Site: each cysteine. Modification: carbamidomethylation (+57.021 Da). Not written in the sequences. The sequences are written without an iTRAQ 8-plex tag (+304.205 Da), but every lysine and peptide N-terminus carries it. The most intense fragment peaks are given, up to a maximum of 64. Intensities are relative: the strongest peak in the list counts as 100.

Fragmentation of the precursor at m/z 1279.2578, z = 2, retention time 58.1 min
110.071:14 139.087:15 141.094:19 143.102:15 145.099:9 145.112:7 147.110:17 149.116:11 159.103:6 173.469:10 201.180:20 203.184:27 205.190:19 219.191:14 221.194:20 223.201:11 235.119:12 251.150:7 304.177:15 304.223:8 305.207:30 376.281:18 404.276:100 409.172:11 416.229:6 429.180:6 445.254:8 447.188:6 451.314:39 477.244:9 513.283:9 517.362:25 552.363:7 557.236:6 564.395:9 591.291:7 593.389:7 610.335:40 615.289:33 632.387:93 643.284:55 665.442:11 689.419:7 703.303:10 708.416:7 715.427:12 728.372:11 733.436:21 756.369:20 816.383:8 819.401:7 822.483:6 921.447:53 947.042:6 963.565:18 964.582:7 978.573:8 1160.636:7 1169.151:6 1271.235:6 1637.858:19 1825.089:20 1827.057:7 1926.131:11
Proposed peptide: VLDTPGPVLNLRPTDITK
Certainty: 90%
Intensity explained: 36%; Bond coverage: 8 of 17; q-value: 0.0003; Measured neutral mass: 2556.501 Da
Interpreted peaks:
110.071 14 n/a
139.087 15 n/a
141.094 19 n/a
143.102 15 n/a
145.099 9 n/a
145.112 7 n/a
147.110 17 n/a
149.116 11 n/a
159.103 6 n/a
173.469 10 n/a
201.180 20 n/a
203.184 27 n/a
205.190 19 n/a
219.191 14 n/a
221.194 20 n/a
223.201 11 n/a
235.119 12 n/a
251.150 7 n/a
304.177 15 n/a
304.223 8 n/a
305.207 30 n/a
376.281 18 a1
404.276 100 b1
409.172 11 n/a
416.229 6 n/a
429.180 6 n/a
445.254 8 n/a
447.188 6 n/a
451.314 39 y1
477.244 9 n/a
513.283 9 n/a
517.362 25 b2
552.363 7 y2
557.236 6 n/a
564.395 9 n/a
591.291 7 n/a
593.389 7 n/a
610.335 40 n/a
615.289 33 n/a
632.387 93 b3
643.284 55 n/a
665.442 11 y3
689.419 7 n/a
703.303 10 n/a
708.416 7 n/a
715.427 12 b4-H2O
728.372 11 n/a
733.436 21 b4
756.369 20 n/a
816.383 8 n/a
819.401 7 n/a
822.483 6 n/a
921.447 53 n/a
947.042 6 b15^2+
963.565 18 y15^2+
964.582 7 n/a
978.573 8 y6
1160.636 7 n/a
1169.151 6 n/a
1271.235 6 n/a
1637.858 19 n/a
1825.089 20 y14
1827.057 7 n/a
1926.131 11 y15

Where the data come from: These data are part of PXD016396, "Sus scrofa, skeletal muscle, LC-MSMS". Sampled organism(s): Sus scrofa domesticus. Experimental condition: run type: fraction series; strain: Duroc x Landrace x Large White crossbred; material: longissimus dorsi skeletal muscle; multiplexed diets: control (1.31% lysine), lysine deficiency (0.83% lysine), lysine rescue, pooled reference; fraction: 8. Digestion of the proteins employed trypsin. The instrument in this experiment was Orbitrap Fusion; ions were fragmented by HCD.